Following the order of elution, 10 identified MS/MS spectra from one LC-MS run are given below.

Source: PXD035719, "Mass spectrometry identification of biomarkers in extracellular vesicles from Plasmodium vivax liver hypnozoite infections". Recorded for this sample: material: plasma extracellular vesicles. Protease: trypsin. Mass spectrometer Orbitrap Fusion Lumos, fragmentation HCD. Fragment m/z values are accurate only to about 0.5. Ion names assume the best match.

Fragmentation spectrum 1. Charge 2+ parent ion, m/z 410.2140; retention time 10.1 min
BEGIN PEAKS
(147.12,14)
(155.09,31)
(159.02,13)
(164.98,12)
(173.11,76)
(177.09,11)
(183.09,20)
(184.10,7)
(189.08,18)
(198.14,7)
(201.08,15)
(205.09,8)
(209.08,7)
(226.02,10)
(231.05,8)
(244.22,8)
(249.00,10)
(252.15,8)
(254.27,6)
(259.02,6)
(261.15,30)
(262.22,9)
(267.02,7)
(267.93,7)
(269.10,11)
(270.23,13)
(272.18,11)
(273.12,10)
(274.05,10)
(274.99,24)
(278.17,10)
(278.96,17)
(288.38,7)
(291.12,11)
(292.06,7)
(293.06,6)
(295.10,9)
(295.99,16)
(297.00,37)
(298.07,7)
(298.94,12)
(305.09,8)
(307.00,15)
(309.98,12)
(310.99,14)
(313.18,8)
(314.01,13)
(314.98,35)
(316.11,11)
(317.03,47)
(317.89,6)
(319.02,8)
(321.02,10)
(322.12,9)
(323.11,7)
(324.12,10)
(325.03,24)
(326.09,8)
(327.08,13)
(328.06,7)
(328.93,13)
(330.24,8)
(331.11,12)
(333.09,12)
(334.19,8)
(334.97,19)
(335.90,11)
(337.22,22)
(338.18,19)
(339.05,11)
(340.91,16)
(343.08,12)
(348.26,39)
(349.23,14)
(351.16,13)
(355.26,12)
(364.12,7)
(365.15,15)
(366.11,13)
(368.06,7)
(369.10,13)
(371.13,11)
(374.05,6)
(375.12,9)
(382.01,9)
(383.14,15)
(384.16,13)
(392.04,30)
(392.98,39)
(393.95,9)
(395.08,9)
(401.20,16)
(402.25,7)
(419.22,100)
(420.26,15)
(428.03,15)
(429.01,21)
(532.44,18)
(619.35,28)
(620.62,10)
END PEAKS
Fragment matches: 147.12 y1+; 173.11 a2+; 183.09 b2-H2O+; 201.08 b2+; 244.22 y2-NH3+; 261.15 y2+; 331.11 y3-NH3+; 348.26 y3+; 419.22 y4+; 420.26 y4+ 13C; 619.35 y6+
Peptide candidates:
1. EASLASNK, 0.98
Matched intensity: 24% | Cleavages seen: 5 of 7 | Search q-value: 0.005

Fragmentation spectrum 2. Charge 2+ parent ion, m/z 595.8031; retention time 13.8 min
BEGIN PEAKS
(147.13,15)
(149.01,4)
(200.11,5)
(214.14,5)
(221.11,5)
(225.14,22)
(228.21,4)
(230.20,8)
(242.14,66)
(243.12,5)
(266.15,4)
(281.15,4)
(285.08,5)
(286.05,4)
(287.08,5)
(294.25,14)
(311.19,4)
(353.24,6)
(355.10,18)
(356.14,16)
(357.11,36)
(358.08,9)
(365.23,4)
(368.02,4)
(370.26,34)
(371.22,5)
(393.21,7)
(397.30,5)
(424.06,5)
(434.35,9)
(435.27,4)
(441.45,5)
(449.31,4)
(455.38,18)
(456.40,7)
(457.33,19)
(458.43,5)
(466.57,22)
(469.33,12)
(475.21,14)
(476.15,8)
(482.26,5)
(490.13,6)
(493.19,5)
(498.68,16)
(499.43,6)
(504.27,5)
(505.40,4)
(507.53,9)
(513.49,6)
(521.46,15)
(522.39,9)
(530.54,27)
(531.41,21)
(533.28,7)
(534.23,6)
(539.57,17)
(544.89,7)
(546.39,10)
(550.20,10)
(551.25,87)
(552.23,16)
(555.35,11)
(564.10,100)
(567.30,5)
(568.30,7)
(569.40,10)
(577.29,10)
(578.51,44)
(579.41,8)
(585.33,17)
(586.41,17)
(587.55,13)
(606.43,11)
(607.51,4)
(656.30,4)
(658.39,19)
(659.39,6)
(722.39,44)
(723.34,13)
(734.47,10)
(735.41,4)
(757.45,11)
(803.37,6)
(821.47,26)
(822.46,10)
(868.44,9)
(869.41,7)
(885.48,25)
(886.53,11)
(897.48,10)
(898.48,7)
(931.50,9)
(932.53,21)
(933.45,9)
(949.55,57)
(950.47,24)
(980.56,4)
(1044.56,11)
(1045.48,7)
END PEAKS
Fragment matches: 147.13 y1+; 214.14 a2+; 225.14 b2-NH3+; 242.14 b2+; 294.25 y2+; 353.24 b3-NH3+; 370.26 b3+; 371.22 b3+ 13C; 457.33 y3+; 458.43 y3+ 13C; 469.33 b4+; 539.57 y8++; 567.30 y4-H2O+; 568.30 y4-NH3+; 585.33 y4+; 606.43 b5+; 607.51 b5+ 13C; 722.39 y5+; 723.34 y5+ 13C; 734.47 b6+; 735.41 b6+ 13C; 821.47 y6+; 822.46 y6+ 13C; 897.48 b7+; 898.48 b7+ 13C; 932.53 y7-NH3+; 933.45 y7-NH3+ 13C; 949.55 y7+; 950.47 y7+ 13C; 1044.56 b8+; 1045.48 b8+ 13C
Peptide candidates:
1. LQQVHQYM[Oxidation]K, 0.99
Matched intensity: 38% | Cleavages seen: 8 of 8 | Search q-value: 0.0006

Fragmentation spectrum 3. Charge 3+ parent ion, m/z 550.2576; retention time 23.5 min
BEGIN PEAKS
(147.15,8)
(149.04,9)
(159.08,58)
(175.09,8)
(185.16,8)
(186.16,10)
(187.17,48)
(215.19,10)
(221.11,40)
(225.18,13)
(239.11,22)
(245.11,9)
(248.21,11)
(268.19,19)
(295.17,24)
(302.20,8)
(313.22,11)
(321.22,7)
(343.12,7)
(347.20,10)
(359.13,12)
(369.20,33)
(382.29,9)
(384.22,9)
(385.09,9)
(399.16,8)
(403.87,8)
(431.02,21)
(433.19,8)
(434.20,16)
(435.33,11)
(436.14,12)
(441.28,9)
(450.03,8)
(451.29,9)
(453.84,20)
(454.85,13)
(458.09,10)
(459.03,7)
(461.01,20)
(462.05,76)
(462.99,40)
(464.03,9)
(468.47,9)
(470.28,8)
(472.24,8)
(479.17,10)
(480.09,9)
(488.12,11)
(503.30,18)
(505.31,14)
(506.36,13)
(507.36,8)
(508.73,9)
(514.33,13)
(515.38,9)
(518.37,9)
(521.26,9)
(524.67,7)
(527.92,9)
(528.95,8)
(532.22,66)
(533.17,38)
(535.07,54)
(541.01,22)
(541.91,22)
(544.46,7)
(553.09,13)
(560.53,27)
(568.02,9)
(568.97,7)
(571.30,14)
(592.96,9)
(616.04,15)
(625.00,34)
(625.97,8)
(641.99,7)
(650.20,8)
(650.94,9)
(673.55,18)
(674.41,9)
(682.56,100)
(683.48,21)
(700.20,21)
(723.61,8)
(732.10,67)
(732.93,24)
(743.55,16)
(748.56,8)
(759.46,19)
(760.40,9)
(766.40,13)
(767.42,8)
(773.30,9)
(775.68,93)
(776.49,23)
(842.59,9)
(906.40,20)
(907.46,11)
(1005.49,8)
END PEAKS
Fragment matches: 159.08 a2+; 175.09 y1+; 187.17 b2+; 268.19 b3-H2O+; 347.20 y3+; 434.20 y4+; 453.84 y8++; 503.30 y9++; 544.46 p-H2O+++; 560.53 y10++; 571.30 y5+; 625.00 y11++; 682.56 y12++; 732.10 y13++; 759.46 y7+; 760.40 y7+ 13C; 775.68 y14++; 906.40 y8+; 907.46 y8+ 13C; 1005.49 y9+
Peptide candidates:
1. VSVDENVM[Oxidation]STHSTAR, 0.99
Matched intensity: 34% | Cleavages seen: 12 of 14 | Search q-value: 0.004

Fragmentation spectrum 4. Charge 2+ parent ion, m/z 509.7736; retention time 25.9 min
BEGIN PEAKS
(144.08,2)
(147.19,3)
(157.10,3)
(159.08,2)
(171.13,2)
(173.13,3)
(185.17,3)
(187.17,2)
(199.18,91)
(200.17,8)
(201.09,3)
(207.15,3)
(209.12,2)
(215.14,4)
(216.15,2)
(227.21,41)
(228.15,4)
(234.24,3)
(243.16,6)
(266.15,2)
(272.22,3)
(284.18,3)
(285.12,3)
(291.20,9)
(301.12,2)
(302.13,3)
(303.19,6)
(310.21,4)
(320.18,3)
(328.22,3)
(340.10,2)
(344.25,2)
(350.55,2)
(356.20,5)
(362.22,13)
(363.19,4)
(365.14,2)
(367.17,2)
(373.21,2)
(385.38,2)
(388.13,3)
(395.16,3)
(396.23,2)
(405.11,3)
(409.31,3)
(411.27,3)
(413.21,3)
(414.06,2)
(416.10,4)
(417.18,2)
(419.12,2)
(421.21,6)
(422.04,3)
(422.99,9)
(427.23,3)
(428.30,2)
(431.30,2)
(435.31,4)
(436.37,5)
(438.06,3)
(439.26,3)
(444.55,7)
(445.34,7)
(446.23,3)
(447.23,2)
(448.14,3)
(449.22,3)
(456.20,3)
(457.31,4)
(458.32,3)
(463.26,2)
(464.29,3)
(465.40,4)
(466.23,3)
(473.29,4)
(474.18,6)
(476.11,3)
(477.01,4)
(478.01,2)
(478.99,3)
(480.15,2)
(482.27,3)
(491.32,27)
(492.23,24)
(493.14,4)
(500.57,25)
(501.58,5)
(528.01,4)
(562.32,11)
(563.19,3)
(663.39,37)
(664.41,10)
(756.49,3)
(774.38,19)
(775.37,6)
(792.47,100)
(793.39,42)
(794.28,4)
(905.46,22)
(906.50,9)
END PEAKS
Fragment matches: 147.19 y1+; 199.18 a2+; 227.21 b2+; 234.24 y2+; 291.20 y3+; 328.22 a3+; 344.25 y4-H2O+; 356.20 b3+; 362.22 y4+; 363.19 y4+ 13C; 457.31 b4+; 473.29 y5-H2O+; 491.32 y5+; 500.57 p-H2O++; 562.32 y6+; 563.19 y6+ 13C; 663.39 y7+; 664.41 y7+ 13C; 774.38 y8-H2O+; 792.47 y8+; 793.39 y8+ 13C; 905.46 y9+; 906.50 y9+ 13C
Peptide candidates:
1. LLETAEAGSK, 0.99
Matched intensity: 63% | Cleavages seen: 9 of 9 | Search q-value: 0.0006

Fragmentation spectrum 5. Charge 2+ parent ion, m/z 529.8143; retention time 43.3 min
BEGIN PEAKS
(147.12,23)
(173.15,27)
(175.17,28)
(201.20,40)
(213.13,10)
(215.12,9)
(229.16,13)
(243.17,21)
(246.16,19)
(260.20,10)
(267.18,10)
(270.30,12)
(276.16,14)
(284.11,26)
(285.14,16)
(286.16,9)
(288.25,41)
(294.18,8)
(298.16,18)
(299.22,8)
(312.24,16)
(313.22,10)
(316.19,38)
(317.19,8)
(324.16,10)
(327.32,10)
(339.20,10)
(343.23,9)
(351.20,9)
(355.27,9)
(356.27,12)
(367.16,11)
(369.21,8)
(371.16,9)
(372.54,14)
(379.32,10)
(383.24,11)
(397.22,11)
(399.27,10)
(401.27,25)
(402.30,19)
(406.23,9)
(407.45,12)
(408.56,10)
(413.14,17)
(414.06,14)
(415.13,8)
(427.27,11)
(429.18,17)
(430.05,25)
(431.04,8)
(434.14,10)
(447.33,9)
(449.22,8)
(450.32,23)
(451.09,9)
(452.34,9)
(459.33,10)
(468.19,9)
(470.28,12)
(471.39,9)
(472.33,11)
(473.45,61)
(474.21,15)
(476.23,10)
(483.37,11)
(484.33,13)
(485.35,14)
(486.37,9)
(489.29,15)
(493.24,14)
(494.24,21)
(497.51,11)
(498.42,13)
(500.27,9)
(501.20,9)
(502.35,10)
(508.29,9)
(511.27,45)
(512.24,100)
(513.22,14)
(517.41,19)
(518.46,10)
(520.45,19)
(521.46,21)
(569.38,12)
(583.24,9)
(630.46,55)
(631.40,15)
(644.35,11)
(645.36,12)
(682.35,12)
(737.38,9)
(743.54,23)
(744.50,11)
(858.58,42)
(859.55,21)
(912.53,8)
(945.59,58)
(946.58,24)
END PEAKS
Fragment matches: 147.12 y1+; 173.15 a2+; 201.20 b2+; 246.16 y2+; 288.25 a3+; 298.16 b3-H2O+; 316.19 b3+; 402.30 y3+; 473.45 y8++; 517.41 y4+; 630.46 y5+; 631.40 y5+ 13C; 743.54 y6+; 744.50 y6+ 13C; 858.58 y7+; 859.55 y7+ 13C; 912.53 b8+; 945.59 y8+; 946.58 y8+ 13C
Peptide candidates:
1. ISDIIDRVK, 0.99
Matched intensity: 34% | Cleavages seen: 8 of 8 | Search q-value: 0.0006

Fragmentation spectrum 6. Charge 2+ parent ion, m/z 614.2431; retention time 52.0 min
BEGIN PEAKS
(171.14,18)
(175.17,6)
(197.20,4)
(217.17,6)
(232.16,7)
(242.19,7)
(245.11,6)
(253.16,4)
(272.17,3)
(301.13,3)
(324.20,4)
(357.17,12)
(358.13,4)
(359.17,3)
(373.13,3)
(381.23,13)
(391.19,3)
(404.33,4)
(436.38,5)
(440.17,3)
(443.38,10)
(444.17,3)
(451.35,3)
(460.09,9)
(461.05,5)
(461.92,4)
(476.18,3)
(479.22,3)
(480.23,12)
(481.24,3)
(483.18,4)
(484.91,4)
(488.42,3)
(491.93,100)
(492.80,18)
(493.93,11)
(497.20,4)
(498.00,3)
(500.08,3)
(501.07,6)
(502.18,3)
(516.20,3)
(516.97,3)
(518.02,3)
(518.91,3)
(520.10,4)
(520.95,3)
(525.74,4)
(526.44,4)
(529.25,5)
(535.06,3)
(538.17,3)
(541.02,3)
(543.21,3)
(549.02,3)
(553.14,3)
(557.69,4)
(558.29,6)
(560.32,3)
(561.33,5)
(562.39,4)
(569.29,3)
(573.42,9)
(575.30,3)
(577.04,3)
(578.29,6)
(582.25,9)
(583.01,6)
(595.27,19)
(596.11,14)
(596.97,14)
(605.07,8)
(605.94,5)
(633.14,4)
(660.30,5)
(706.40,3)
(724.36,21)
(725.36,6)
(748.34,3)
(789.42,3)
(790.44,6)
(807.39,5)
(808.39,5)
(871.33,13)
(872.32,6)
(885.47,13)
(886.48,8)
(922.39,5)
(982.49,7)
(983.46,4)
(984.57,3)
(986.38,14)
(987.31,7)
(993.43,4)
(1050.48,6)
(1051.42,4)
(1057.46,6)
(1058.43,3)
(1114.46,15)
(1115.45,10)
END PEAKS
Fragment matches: 171.14 b2+; 175.17 y1+; 232.16 y2+; 242.19 b3+; 357.17 b4+; 358.13 b4+ 13C; 381.23 y3+; 480.23 y4+; 481.24 y4+ 13C; 595.27 y5+; 605.07 p-H2O++; 724.36 y6+; 725.36 y6+ 13C; 748.34 b7+; 871.33 y7+; 872.32 y7+ 13C; 986.38 y8+; 987.31 y8+ 13C; 1057.46 y9+; 1058.43 y9+ 13C; 1114.46 y10+; 1115.45 y10+ 13C
Peptide candidates:
1. LGADM[+15.9949]EDVC[+45.9877]GR, 0.90

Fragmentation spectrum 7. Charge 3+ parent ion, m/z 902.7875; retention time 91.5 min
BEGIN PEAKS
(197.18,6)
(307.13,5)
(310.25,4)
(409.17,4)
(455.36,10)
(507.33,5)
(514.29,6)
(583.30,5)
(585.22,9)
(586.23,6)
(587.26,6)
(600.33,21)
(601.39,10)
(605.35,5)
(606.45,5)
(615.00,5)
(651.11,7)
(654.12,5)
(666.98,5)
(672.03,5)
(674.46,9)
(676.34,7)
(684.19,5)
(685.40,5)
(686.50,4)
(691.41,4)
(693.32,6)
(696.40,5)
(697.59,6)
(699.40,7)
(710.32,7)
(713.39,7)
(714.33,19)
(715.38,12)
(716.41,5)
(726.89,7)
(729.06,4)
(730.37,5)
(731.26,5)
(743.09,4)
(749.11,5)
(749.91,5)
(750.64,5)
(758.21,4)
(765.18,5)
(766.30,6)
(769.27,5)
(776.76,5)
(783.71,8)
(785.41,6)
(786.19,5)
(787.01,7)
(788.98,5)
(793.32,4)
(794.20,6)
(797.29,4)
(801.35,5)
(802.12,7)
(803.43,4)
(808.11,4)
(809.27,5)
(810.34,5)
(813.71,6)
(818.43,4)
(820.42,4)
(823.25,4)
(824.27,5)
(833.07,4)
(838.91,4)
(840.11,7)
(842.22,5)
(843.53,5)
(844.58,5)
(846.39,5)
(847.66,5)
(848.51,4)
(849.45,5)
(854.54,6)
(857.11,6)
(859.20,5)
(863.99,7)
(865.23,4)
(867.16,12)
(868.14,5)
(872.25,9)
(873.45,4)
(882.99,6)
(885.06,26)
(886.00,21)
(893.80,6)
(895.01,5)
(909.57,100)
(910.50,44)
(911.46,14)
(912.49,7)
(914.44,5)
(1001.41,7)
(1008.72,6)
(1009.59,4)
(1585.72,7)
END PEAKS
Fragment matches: 455.36 y8++; 514.29 b5+; 583.30 y5-NH3+; 585.22 b6+; 600.33 y5+; 601.39 y5+ 13C; 693.32 b14++; 713.39 y6+; 714.33 b7+; 785.41 b8+; 793.32 b16++; 909.57 y8+; 910.50 y8+ 13C; 914.44 b9+; 1001.41 b10+; 1008.72 y9+; 1009.59 y9+ 13C; 1585.72 b16+
Peptide candidates:
1. AESPEAEAESPLSSEALVPVLPAQER, 0.90
Matched intensity: 36% | Cleavages seen: 12 of 25 | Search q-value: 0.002

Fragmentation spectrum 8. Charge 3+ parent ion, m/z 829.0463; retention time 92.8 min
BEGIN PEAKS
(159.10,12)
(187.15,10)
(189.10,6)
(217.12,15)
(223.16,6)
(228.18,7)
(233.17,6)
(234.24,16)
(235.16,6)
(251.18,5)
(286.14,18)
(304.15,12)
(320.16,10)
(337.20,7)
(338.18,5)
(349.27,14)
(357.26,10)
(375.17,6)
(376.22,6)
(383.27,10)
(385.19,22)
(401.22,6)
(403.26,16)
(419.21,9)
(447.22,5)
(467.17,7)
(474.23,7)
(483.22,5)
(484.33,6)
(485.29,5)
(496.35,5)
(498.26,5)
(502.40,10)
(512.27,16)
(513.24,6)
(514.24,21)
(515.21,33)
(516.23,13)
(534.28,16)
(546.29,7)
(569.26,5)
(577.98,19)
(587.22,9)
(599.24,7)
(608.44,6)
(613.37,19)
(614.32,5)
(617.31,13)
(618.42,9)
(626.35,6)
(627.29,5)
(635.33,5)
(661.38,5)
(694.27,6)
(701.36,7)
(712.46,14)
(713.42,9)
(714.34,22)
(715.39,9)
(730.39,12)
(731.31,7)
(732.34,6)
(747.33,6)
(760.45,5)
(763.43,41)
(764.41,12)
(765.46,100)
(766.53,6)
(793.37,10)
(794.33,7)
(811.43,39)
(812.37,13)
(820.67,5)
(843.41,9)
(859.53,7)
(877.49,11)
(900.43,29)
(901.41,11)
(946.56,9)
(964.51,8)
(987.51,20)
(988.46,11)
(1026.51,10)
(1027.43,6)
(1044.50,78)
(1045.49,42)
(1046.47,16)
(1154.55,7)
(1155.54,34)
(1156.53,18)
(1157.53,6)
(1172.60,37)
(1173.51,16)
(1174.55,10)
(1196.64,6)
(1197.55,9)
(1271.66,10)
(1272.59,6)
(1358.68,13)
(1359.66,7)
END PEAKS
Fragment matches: 189.10 a2+; 217.12 b2+; 234.24 y2+; 286.14 b3-H2O+; 304.15 b3+; 349.27 y3+; 385.19 b4-H2O+; 403.26 b4+; 484.33 b5-H2O+; 502.40 b5+; 512.27 y4+; 513.24 y4+ 13C; 577.98 y11-H2O++; 587.22 y11++; 613.37 y5+; 614.32 y5+ 13C; 617.31 b6+; 712.46 b7-H2O+ or b13-H2O++; 714.34 y6+; 715.39 y6+ 13C; 730.39 b7+; 731.31 b7+ 13C; 793.37 b15++; 843.41 y7+; 859.53 b8-H2O+; 877.49 b8+; 900.43 y8+; 901.41 y8+ 13C; 946.56 b9-H2O+; 964.51 b9+; 987.51 y9+; 988.46 y9+ 13C; 1026.51 y10-H2O+; 1027.43 y10-H2O+ 13C; 1044.50 y10+; 1045.49 y10+ 13C; 1154.55 y11-H2O+; 1155.54 y11-NH3+; 1156.53 y11-NH3+ 13C; 1172.60 y11+; 1173.51 y11+ 13C; 1196.64 b11-H2O+; 1271.66 y12+; 1272.59 y12+ 13C; 1358.68 y13+; 1359.66 y13+ 13C
Peptide candidates:
1. TDSVVDLFSYSVQGSGETTYDSK, 0.99
Matched intensity: 54% | Cleavages seen: 20 of 22 | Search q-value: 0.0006

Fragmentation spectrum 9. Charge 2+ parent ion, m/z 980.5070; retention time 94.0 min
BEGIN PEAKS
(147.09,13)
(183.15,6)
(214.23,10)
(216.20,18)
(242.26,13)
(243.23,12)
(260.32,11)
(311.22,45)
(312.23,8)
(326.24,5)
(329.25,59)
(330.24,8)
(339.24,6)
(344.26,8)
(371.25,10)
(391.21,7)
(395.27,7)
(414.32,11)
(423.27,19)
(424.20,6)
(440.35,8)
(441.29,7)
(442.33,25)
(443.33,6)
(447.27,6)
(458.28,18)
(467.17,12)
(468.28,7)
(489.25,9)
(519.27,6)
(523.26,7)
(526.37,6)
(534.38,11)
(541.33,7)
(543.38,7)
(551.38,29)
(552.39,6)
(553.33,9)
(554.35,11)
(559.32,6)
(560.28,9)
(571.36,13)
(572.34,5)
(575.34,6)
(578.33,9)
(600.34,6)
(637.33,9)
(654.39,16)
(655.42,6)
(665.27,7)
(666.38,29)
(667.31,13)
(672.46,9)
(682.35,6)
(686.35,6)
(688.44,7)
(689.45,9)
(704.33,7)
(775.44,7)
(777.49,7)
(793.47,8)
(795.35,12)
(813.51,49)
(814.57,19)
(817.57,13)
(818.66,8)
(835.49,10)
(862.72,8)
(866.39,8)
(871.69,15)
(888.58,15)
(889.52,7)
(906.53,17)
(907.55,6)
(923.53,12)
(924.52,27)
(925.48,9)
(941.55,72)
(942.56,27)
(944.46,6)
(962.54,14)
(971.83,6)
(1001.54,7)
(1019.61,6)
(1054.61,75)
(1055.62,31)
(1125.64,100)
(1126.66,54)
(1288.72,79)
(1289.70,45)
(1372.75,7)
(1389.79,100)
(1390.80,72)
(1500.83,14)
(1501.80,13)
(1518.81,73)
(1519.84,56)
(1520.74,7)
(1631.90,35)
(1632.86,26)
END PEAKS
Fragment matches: 147.09 y1+; 183.15 b2-H2O+; 242.26 y2-H2O+; 260.32 y2+; 311.22 b3-H2O+; 329.25 b3+; 414.32 a4+; 423.27 y3+; 424.20 y3+ 13C; 442.33 b4+; 443.33 b4+ 13C; 534.38 y4-NH3+; 543.38 a5+; 551.38 y4+; 552.39 y4+ 13C; 553.33 b5-H2O+; 554.35 b5-NH3+; 571.36 b5+; 572.34 b5+ 13C; 654.39 b6-H2O+; 666.38 y5+; 667.31 y5+ 13C; 672.46 b6+; 813.51 y6+; 814.57 y6+ 13C; 817.57 b7-H2O+; 818.66 b7-H2O+ 13C; 835.49 b7+; 871.69 y14-H2O++; 888.58 b8-H2O+; 906.53 b8+; 907.55 b8+ 13C; 923.53 y7-H2O+; 941.55 y7+; 942.56 y7+ 13C; 1001.54 b9-H2O+; 1019.61 b9+; 1054.61 y8+; 1055.62 y8+ 13C; 1125.64 y9+; 1126.66 y9+ 13C; 1288.72 y10+; 1289.70 y10+ 13C; 1372.75 y11-NH3+; 1389.79 y11+; 1390.80 y11+ 13C; 1500.83 y12-H2O+; 1518.81 y12+; 1519.84 y12+ 13C; 1631.90 y13+; 1632.86 y13+ 13C
Peptide candidates:
1. LSQLETYAIQFDQYIK, 0.99
Matched intensity: 77% | Cleavages seen: 13 of 15 | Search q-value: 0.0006

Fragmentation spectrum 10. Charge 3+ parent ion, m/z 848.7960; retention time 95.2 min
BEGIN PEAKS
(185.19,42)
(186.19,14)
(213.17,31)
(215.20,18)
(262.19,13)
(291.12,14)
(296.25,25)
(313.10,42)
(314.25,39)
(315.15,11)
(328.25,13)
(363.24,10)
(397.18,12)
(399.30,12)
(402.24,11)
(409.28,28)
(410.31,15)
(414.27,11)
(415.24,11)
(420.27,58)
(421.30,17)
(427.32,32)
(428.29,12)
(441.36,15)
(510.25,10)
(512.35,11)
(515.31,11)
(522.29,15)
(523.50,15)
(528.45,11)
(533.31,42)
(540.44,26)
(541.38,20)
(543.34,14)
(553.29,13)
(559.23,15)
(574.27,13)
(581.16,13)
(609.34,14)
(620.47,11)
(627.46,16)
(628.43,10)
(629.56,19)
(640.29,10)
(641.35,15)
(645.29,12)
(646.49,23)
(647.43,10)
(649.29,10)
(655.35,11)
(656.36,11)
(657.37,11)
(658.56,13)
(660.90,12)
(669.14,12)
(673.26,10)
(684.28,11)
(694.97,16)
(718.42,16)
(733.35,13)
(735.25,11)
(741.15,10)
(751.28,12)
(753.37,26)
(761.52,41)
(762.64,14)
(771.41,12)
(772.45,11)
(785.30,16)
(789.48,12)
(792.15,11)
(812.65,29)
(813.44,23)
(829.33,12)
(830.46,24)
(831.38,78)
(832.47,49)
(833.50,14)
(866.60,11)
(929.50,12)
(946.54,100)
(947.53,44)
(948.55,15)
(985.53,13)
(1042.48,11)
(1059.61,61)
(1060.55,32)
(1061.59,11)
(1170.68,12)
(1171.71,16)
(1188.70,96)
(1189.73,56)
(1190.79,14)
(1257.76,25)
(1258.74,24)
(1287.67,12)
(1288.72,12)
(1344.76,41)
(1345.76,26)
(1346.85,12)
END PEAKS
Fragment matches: 185.19 a2+; 213.17 b2+; 262.19 y2+; 296.25 b3-H2O+; 363.24 y3+; 399.30 a4+; 402.24 y4-H2O+; 420.27 y4+; 421.30 y4+ 13C; 427.32 b4+; 428.29 b4+ 13C; 515.31 y5-H2O+; 533.31 y5+; 540.44 b5+; 627.46 b6+; 629.56 b13++; 646.49 y6+; 647.43 y6+ 13C; 761.52 y7+; 762.64 y7+ 13C; 771.41 b8+ or y15-H2O++; 831.38 y16++; 832.47 y8+; 833.50 y8+ 13C; 866.60 b9-H2O+; 929.50 y9-NH3+; 946.54 y9+; 947.53 y9+ 13C; 1059.61 y10+; 1060.55 y10+ 13C; 1170.68 y11-H2O+; 1188.70 y11+; 1189.73 y11+ 13C; 1257.76 b13+; 1258.74 b13+ 13C; 1287.67 y12+; 1288.72 y12+ 13C; 1344.76 y13+; 1345.76 y13+ 13C
Peptide candidates:
1. LVTLLSGSLTSQGVELNADILGTDK, 0.99
Matched intensity: 57% | Cleavages seen: 17 of 24 | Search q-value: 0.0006